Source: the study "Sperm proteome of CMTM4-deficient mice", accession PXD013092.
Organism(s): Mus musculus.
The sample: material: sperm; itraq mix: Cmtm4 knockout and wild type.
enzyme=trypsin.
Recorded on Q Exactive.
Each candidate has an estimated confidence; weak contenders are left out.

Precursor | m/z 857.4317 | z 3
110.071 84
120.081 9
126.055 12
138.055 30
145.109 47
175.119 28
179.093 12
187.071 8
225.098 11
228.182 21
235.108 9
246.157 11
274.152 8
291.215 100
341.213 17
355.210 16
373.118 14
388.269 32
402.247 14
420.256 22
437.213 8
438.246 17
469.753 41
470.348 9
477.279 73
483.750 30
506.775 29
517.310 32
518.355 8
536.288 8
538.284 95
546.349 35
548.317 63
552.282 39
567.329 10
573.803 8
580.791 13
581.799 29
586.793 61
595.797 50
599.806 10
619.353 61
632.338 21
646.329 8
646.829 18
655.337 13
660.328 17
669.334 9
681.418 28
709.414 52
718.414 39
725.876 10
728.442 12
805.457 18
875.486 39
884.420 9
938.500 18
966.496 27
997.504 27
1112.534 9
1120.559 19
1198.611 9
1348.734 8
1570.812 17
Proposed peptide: [iTRAQ4plex]-EK[iTRAQ4plex]YPC[Carbamidomethyl]HSFIGEESVAAGEK[iTRAQ4plex]
Conf.: 99%
Elemental formula: C105[13C]9H176N27[15N]3O35S | Theoretical neutral mass: 2569.2848 Da | Precursor error: -4.5 ppm | Residues whose order the peaks leave open: P4-C5, G10-E12
Peak labels: 110.071 (H immonium); 120.081 (F immonium); 145.109 (tag ion); 187.071 (internal-GE); 225.098 (internal-HS); 235.108 (internal-SF); 246.157 (a1); 274.152 (b1); 291.215 (y1); 355.210 (b3^2); 402.247 (y2-H2O); 420.256 (y2); 477.279 (y3); 483.750 (b5^2); 518.355 (a2); 546.349 (b2); 548.317 (y4); 552.282 (b6^2); 586.793 (b7-H2O^2); 595.797 (b7^2); 619.353 (y5); 660.328 (b8-H2O^2); 669.334 (b8^2); 681.418 (a3); 709.414 (b3); 718.414 (y6); 725.876 (b9^2); 805.457 (y7); 938.500 (a5); 966.496 (b5); 1120.559 (y10)